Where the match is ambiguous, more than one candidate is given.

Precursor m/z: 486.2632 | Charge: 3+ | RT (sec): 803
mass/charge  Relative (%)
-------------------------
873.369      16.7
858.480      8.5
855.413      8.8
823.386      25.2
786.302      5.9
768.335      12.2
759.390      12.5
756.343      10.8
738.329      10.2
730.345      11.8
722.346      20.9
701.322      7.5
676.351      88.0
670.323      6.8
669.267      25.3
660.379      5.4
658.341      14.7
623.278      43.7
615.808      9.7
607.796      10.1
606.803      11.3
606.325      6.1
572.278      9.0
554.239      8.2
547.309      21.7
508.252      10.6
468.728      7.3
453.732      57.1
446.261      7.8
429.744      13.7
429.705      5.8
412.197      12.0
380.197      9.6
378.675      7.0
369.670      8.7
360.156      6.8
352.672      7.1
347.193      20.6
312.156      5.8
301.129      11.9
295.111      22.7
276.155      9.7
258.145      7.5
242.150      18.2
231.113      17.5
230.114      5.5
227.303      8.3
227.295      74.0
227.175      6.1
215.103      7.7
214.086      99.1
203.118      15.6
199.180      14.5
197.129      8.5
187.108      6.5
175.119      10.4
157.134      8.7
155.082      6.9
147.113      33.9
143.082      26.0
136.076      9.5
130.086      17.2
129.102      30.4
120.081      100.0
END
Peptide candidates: {"ILQEDPTNTAARK": 0.90}
Calculated mass: 1455.7682 Da | From protein: ER membrane protein complex subunit 2 (EMC2, Q15006) | Protein's organism: Homo sapiens
Peaks accounted for:
129.102 y1-18
130.086 y1-17
147.113 y1
199.180 a2
227.175 b2
429.744 y8^2+
606.803 y11-18^2+
615.808 y11^2+
660.379 y6
858.480 y8

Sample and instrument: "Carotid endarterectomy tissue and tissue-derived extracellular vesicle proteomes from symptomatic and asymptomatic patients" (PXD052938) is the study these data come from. The specimen is from Homo sapiens. Proteins were digested with trypsin. Mass spectrometer Orbitrap Exploris 480, fragmentation HCD.